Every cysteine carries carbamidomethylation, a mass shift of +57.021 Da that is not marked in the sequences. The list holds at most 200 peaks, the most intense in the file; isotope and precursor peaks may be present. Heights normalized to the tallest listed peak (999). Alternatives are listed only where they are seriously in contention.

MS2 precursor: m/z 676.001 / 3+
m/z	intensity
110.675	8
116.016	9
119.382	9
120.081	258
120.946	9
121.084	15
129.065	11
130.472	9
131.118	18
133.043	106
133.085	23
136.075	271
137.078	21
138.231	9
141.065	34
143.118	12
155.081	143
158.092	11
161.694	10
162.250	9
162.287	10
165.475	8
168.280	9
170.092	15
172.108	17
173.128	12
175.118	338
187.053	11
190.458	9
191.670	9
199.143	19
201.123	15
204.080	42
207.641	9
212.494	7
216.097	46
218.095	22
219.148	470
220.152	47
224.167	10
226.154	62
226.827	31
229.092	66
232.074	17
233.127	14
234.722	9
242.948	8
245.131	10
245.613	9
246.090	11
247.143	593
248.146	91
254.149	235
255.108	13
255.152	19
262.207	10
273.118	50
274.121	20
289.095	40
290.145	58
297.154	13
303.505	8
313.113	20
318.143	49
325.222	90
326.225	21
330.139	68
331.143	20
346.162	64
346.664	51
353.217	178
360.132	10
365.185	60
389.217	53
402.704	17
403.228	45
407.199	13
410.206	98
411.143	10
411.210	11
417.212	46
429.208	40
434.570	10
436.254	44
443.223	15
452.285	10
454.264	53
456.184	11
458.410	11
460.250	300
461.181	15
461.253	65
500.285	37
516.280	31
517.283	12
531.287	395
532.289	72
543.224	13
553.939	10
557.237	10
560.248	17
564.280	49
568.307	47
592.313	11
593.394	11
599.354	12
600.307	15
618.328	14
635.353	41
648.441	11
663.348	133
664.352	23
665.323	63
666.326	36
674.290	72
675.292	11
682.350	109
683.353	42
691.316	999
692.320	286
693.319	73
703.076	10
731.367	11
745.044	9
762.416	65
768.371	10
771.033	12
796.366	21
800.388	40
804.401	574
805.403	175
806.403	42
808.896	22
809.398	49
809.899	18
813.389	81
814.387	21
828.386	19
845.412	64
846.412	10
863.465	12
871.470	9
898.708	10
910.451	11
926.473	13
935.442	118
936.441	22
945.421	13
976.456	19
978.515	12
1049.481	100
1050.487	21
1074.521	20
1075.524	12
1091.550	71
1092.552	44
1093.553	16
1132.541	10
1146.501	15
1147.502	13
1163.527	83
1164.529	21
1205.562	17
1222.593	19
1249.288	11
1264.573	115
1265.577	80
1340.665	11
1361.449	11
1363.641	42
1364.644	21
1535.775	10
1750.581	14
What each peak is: 120.081 is Imm-F | 121.084 is Imm-F+i | 129.065 is int AG | 133.043 is Imm-C(cam) | 136.075 is Imm-Y | 137.078 is Imm-Y+i | 155.081 is int PG | 158.092 is y1-NH3 | 173.128 is int VT-CO | 175.118 is y1 | 199.143 is int VV | 201.123 is int VT | 204.080 is int CA-CO | 216.097 is int TN | 218.095 is int NM-CO | 219.148 is a2 | 220.152 is a2+i | 229.092 is int NN | 232.074 is int CA | 245.131 is int MI | 246.090 is int NM | 247.143 is b2 | 248.146 is b2+i | 254.149 is int PGV | 255.152 is int PGV+i | 273.118 is y2-NH3 | 274.121 is int IC | 289.095 is int CAG | 290.145 is y2 | 318.143 is int YPG | 330.139 is int TNN | 331.143 is int TNN+i | 346.162 is y6^2 | 346.664 is y6^2+i | 353.217 is int PGVV | 360.132 is int NNM | 402.704 is y7^2 | 403.228 is y3 | 410.206 is b3 | 411.210 is b3+i | 417.212 is int YPGV | 429.208 is int VTNN | 443.223 is y4-NH3 | 454.264 is int PGVVT | 460.250 is y4 | 461.181 is int TNNM | 461.253 is y4+i | 531.287 is y5 | 532.289 is y5+i | 564.280 is b5 | 568.307 is int PGVVTN | 635.353 is a6 | 663.348 is b6 | 664.352 is b6+i | 674.290 is y6-NH3 | 675.292 is y6-NH3+i | 691.316 is y6 | 692.320 is y6+i | 693.319 is y6+2i | 762.416 is b7 | 800.388 is y15-NH3^2 | 804.401 is y7 | 805.403 is y7+i | 806.403 is y7+2i | 808.896 is y15^2 | 863.465 is b8 | 935.442 is y8 | 936.441 is y8+i | 1049.481 is y9 | 1050.487 is y9+i | 1074.521 is b10-NH3 | 1075.524 is b10-NH3+i | 1091.550 is b10 | 1092.552 is b10+i | 1093.553 is b10+2i | 1146.501 is y10-NH3 | 1147.502 is y10-NH3+i | 1163.527 is y10 | 1164.529 is y10+i | 1205.562 is b11-NH3 | 1222.593 is b11 | 1264.573 is y11 | 1265.577 is y11+i | 1363.641 is y12 | 1364.644 is y12+i
Peptide call: VFYPGVVTNNMICAGLDR - secure
Modifications: only the fixed ones
Calculated mass: 2024.9812 Da
Share of listed intensity explained: 82%
Bonds covered: 15 of 17
Neutral mass: 2024.981 Da
Order not fixed by the main ion series: V1-F2, P4-G5

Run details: The sample derives from Homo sapiens. The peptide ions were fragmented by HCD.